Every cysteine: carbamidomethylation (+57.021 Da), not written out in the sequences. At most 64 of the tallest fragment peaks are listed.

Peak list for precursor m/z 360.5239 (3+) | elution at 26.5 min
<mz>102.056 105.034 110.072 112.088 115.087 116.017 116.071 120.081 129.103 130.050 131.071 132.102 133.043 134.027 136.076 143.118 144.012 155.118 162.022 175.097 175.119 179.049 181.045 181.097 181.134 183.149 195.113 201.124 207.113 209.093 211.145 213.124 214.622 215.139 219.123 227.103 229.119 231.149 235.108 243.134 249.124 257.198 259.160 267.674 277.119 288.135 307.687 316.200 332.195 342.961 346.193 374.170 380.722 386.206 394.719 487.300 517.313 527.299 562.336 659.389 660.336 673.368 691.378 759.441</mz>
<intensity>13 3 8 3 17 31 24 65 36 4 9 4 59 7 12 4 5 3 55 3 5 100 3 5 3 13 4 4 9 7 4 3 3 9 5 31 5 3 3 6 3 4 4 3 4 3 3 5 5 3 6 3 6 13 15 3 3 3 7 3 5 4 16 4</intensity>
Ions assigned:
y1 +C	179.049
b2 +KK	257.198
b2(2+)	129.103
b5 +ASF	562.336
b6 +E	691.378
b6(2+)	346.193
b7(2+) +P	394.719
b6-H2O	673.368
b7-NH3(2+)	386.206
internal FEP	374.170
immonium E	102.056
immonium F	120.081
immonium C(cam)	133.043
Best match: KKASFEPLC (secure)
Modified residues: only the fixed ones | Monoisotopic mass: 1078.5481 Da | Intensity explained: 48% | Order taken from the database: A3-F5

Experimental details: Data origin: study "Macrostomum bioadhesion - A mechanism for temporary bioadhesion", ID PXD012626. Sample organism: Macrostomum lignano. Experimental condition: strain: DV1; material: tail tissue; extract: deglycosylated. The digesting enzyme was Lys-N. The instrument was Q Exactive, and the fragmentation method was HCD.